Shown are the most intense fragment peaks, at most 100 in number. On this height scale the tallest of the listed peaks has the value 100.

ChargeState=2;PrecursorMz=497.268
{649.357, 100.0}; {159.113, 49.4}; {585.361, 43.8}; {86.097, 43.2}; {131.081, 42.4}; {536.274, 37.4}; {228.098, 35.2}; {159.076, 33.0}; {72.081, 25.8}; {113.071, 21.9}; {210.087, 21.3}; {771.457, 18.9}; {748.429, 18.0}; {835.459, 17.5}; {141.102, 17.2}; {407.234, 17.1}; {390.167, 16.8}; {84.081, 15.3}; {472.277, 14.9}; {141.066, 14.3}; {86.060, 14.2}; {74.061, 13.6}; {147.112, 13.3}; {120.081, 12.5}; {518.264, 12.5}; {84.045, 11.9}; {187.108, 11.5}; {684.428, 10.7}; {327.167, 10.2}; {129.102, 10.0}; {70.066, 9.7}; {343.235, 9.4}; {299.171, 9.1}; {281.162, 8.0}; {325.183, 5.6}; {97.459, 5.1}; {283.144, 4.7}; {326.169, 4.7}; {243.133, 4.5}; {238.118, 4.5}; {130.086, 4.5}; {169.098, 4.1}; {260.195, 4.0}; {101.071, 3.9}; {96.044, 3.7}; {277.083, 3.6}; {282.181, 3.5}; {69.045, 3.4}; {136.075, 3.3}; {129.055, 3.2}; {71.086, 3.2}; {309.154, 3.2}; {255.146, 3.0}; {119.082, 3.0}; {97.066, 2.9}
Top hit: GTSVLEM[Oxidation]IK (confident)
PTMs: oxidation on M7; Matched intensity: 80%; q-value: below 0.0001; Neutral mass: 992.521 Da
Labelled peaks:
649.357,y5
159.113,internal-SV-28
585.361,y5-64
86.097,L/I immonium
131.081,a2
536.274,y4
228.098,b3-18
159.076,b2
72.081,V immonium
771.457,y7-64
748.429,y6
835.459,y7
407.234,y3
390.167,internal-LEM[Oxidation]
84.081,K-17 immonium
472.277,y4-64
141.066,b2-18
74.061,T immonium
147.112,y1
518.264,y4-18
84.045,E-18 immonium
187.108,internal-SV
684.428,y6-64
327.167,b4-18
129.102,y1-18
343.235,y3-64
325.183,y5(2+)
243.133,internal-LE
130.086,y1-17
169.098,internal-SV-18
260.195,y2
277.083,internal-EM[Oxidation]

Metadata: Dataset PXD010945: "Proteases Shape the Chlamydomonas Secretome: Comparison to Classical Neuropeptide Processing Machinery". Sample source (organism): Chlamydomonas reinhardtii. Recorded for this sample: material: soluble secretome of mating gametes; extract: SDS-PAGE gel slice, tryptic digest. The proteins underwent trypsin digestion. Spectra from Orbitrap Fusion.